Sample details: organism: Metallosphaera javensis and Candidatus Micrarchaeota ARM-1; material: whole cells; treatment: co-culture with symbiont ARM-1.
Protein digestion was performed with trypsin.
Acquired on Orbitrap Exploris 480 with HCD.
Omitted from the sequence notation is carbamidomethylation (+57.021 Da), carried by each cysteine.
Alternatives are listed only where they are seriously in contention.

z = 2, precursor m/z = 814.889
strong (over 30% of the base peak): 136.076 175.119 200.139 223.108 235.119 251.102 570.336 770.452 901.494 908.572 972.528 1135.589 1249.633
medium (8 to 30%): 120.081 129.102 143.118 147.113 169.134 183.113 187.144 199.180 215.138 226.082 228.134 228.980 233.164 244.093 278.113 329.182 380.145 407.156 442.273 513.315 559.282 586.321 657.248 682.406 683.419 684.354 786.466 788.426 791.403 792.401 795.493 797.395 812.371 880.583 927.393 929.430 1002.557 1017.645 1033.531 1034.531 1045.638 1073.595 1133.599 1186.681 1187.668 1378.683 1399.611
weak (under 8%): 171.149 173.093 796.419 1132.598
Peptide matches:
* SYENYAMSLGAGPLR	99%
Modified residues: none | Chemical formula: C71H109N19O23S | Calculated monoisotopic mass: 1627.7664 Da | Matched intensity: 53% | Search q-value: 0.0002 | Measured neutral mass: 1627.763 Da
Ions assigned: 972.528 [y10+]; 223.108 [a2+]; 901.494 [y9+]; 136.076 [immonium Y]; 770.452 [y8+]; 570.336 [y6+]; 175.119 [y1+]; 1135.589 [y11+]; 1249.633 [y12+]; 251.102 [b2+]; 442.273 [y4+]; 329.182 [internal SLGA]; 683.419 [y7+]; 1378.683 [y13+]; 244.093 [internal EN]; 407.156 [internal YEN]; 380.145 [b3+]; 513.315 [y5+]; 657.248 [b5+]; 226.082 [internal EN-H2O]; 278.113 [internal NY]